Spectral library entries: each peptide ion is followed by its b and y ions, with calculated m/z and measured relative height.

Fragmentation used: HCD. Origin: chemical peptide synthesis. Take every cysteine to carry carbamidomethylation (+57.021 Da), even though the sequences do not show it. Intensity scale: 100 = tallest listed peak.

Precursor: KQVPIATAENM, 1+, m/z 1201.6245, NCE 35
150.058 3 y1
257.161 13 b2
264.101 19 y2
356.229 88 b3
393.144 8 y3
453.282 10 b4
464.181 3 y4
565.229 7 y5
566.366 50 b5
636.266 14 y6
637.403 51 b6
738.451 34 b7
809.488 30 b8
846.403 100 y8
938.531 23 b9
945.471 15 y9
1052.573 12 b10

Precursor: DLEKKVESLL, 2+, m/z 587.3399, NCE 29
132.102 72 y1
229.118 100 b2
245.186 43 y2
357.213 7 b6++
358.161 15 b3
421.735 5 b7++
473.284 13 y8++
486.256 12 b4
521.793 49 b9++
529.826 15 y9++
614.351 7 b5
688.424 7 y6
713.419 12 b6
842.462 16 b7
945.562 16 y8
1042.578 19 b9

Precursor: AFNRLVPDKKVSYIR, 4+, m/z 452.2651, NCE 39
175.119 41 y1
219.113 11 b2
245.132 26 b4++
288.203 6 y2
333.156 3 b3
369.217 4 y9+++
383.235 8 y6++
447.282 23 y7++
451.266 18 y3
489.257 79 b4
504.795 7 y8++
529.982 1 y13+++
538.298 75 y4
553.322 17 y9++
579.005 1 y14+++
585.343 2 b10++
602.341 38 b5
602.856 1 y10++
637.367 100 y5
701.409 5 b6
765.462 50 y6
893.557 12 y7
913.489 1 b8
1008.584 10 y8
1105.636 1 y9

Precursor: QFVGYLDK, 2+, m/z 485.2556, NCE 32
147.113 23 y1
262.140 46 y2
269.647 1 y4++
276.134 7 b2
347.692 4 y6++
375.224 30 y3
538.287 15 y4
595.309 100 y5
694.377 46 y6
823.398 3 b7
841.445 6 y7